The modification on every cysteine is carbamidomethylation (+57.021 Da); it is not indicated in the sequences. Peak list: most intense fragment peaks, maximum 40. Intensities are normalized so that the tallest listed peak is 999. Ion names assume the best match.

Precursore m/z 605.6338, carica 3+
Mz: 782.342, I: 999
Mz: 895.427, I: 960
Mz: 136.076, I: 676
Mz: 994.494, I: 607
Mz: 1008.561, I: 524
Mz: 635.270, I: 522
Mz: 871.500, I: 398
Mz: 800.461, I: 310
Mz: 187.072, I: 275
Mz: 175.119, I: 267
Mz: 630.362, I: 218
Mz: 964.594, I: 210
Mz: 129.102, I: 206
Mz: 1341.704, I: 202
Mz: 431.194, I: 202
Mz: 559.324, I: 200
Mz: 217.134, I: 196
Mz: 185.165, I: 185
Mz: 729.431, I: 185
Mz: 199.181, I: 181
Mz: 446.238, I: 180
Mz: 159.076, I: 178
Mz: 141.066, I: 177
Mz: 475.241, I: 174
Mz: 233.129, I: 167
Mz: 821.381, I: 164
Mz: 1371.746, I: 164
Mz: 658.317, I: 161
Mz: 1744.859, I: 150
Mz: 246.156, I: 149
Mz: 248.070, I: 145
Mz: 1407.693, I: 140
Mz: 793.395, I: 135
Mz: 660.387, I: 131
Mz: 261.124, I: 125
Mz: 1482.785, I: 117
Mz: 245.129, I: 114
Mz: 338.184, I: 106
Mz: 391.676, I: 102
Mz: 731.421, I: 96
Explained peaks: {"y1 +R": 175.119, "y2 +Y": 338.184, "y3 +H": 475.241, "y4 +C": 635.270, "y5 +F": 782.342, "y5++": 391.676, "y6 +L": 895.427, "y7 +V": 994.494, "y12": 1407.693, "b2 +YP": 261.124, "b8": 821.381, "a2": 233.129, "a8": 793.395, "internal-AD-CO": 159.076, "internal-AD": 187.072, "internal-PF-CO": 217.134, "internal-PF": 245.129, "internal-PFAD": 431.194, "Imm-Y": 136.076}
ID: YPFADGGIVLFCHYR
Est. probability: 90%
Other contenders: none
PTMs: only the fixed ones; Formula: C86H119N21O21S; Monoisotopic mass: 1813.8610 Da; Error: +10.2 ppm; Matched intensity: 59%; Bonds covered: 9 of 14; Neutral mass: 1813.880 Da; Stretches of unproven order: Y1-P2, A4-I8

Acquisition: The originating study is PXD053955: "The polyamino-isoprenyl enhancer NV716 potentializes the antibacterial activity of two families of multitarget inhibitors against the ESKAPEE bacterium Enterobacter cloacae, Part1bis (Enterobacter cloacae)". The sample was prepared from Enterobacter cloacae. Experimental condition: strain: ATCC 23355; material: cell lysate; extract: streptavidin enrichment of click-labelled proteins. Peptides were generated by digestion with trypsin. Recorded on Q Exactive Plus. Fragment m/z values are singly charged equivalents where a charge could be assigned, and as recorded otherwise.